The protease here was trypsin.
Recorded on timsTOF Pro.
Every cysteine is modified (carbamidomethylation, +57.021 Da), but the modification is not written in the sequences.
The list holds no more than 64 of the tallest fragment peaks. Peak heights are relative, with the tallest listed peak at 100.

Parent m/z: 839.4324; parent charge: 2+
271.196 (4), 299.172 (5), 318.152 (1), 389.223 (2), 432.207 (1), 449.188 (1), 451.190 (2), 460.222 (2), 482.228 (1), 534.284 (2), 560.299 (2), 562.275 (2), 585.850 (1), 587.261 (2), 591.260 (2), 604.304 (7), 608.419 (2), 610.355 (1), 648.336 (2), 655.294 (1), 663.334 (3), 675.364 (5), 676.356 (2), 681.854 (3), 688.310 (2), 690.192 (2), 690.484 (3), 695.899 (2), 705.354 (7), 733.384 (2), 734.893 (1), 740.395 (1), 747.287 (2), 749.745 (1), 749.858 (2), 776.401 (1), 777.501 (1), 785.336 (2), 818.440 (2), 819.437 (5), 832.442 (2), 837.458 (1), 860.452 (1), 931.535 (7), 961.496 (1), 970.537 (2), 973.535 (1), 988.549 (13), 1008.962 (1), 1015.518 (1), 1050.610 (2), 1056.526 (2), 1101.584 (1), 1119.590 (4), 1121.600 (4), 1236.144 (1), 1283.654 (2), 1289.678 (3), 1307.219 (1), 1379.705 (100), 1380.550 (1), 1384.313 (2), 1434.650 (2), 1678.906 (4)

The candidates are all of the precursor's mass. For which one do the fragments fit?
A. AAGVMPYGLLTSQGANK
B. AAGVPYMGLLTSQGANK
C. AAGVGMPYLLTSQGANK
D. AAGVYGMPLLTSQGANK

Answer B: AAGVPYMGLLTSQGANK.

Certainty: very strong
Peak identities: b4 (299.172); y4 (389.223); int PYMG (449.188); y11^2 (560.299); int PYMGL (562.275); y6 (604.304); y13-NH3^2 (681.854); y7 (705.354); y8 (818.440); a9 (832.442); b9 (860.452); y9 (931.535); y10-H2O (970.537); b10 (973.535); y10 (988.549); y11-H2O (1101.584); y11 (1119.590); b13 (1289.678); y13 (1379.705)